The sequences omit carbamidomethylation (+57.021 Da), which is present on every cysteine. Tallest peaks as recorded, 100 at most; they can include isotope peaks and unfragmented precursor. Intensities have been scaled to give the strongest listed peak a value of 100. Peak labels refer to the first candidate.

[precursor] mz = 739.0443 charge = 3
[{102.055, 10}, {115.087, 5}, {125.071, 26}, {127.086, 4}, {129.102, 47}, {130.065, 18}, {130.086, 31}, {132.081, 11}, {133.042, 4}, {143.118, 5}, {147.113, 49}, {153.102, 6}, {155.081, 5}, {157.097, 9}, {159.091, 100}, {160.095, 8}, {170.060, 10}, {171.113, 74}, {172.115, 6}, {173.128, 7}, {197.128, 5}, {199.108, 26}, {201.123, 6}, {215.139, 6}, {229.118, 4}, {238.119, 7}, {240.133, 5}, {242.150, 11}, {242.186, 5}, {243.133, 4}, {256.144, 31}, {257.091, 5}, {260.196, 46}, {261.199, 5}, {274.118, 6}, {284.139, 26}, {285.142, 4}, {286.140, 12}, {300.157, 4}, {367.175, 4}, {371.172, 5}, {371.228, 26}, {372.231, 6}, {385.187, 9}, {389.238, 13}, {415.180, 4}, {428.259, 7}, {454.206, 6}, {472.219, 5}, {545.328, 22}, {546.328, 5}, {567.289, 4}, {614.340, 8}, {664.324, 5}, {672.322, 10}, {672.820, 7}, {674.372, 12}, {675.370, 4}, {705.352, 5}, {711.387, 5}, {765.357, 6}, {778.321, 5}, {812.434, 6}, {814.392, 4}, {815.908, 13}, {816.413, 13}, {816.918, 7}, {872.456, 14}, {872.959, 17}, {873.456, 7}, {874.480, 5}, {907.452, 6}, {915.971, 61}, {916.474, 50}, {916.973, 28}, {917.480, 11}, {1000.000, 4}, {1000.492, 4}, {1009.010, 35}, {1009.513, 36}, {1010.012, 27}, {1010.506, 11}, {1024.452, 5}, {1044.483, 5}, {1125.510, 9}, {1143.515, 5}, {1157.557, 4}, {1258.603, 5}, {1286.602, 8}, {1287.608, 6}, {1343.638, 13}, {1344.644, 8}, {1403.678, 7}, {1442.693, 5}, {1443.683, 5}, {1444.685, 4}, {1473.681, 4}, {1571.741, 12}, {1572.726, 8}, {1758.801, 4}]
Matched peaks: 147.113 [y1] | 260.196 [y2] | 389.238 [y3] | 545.328 [y5] | 674.372 [y6] | 874.480 [y8] | 1403.678 [y13] | 815.908 [y15++] | 872.456 [y16++] | 915.971 [y17++] | 1009.010 [y18++] | 199.108 [b2] | 385.187 [b3] | 472.219 [b4] | 812.434 [b7] | 129.102 [y1-H2O] | 130.086 [y1-NH3] | 242.186 [y2-H2O] | 371.228 [y3-H2O] | 907.452 [y17-NH3++] | 1000.000 [y18-H2O++] | 367.175 [b3-H2O] | 454.206 [b4-H2O] | 567.289 [b5-H2O] | 171.113 [a2] | 157.097 [int. GV] | 173.128 [int. SL-CO] | 201.123 [int. SL] | 215.139 [int. LE-CO] | 229.118 [int. VE] | 243.133 [int. LE] | 256.144 [int. PW-CO] | 274.118 [int. WS] | 284.139 [int. PW] | 286.140 [int. EGV] | 300.157 [int. LEG] | 371.172 [int. PWS] | 415.180 [int. EGVE] | 428.259 [int. SLAR] | 102.055 [E immonium] | 133.042 [C(cam) immonium] | 159.091 [W immonium] | 160.095 [W immonium M+1] | 172.115 [a2 M+1] | 261.199 [y2 M+1] | 285.142 [int. PW M+1] | 372.231 [y3-H2O M+1] | 546.328 [y5 M+1] | 675.370 [y6 M+1] | 816.413 [y15++ M+1] | 816.918 [y15++ M+2] | 872.959 [y16++ M+1] | 873.456 [y16++ M+2] | 916.474 [y17++ M+1] | 916.973 [y17++ M+2] | 917.480 [y17++ M+3] | 1009.513 [y18++ M+1] | 1010.012 [y18++ M+2] | 1010.506 [y18++ M+3]
Suggested sequence: TPWSLARPQGSCSLEGVEIK
ID confidence: 99%
PTMs: only the fixed ones
Molecular formula: C96H155N27O31S
Calculated monoisotopic mass: 2214.1103 Da
Explained intensity: 78%
Bond coverage: 11 of 19
Protein match: Complement factor B (CFB, P00751)
Position in protein: 26-45
Organism: Homo sapiens
Neutral mass: 2214.111 Da

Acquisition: Origin (species): Homo sapiens. Recorded for this sample: material: PBMC supernatant (secretome). Fragmentation by HCD.